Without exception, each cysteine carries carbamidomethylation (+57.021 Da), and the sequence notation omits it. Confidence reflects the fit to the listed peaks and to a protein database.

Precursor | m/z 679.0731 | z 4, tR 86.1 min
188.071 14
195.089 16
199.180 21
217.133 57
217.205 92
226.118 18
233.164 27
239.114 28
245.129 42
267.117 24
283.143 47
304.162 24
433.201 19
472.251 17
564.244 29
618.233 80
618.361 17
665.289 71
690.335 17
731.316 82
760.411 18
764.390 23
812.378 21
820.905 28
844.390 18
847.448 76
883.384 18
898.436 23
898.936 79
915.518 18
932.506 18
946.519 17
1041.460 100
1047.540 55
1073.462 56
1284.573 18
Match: MYAHDILNDPFLNKGTAFTMEER
Estimated confidence: 0.90
Competing matches: none
Calculated monoisotopic mass: 2712.2676 Da; Share of listed intensity explained: 51%; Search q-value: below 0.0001; From protein: Malolactic enzyme (IGS65_008360, A0AAX1K1Q5); Location: 1-23; Order not fixed by the main ion series: M1-D5, N8-D9, P10-K14, G15-T16, A17-F18, E22-R23
What each peak is: y2 = 304.162 | y3 = 433.201 | y4 = 564.244 | y5 = 665.289 | y7 = 883.384 | y9 = 1041.460 | y14++ = 820.905 | b5 = 618.233 | b6 = 731.316 | b7 = 844.390 | b9 = 1073.462 | y12-NH3++ = 690.335 | a2 = 267.117 | int. PF-CO = 217.133 | int. PF = 245.129 | int. PFLN = 472.251

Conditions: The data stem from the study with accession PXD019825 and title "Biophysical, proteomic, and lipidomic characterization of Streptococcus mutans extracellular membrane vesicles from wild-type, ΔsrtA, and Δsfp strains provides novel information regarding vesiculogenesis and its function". Species: Streptococcus mutans serotype C. The peptides come from proteins digested with trypsin. The instrument was Q Exactive HF.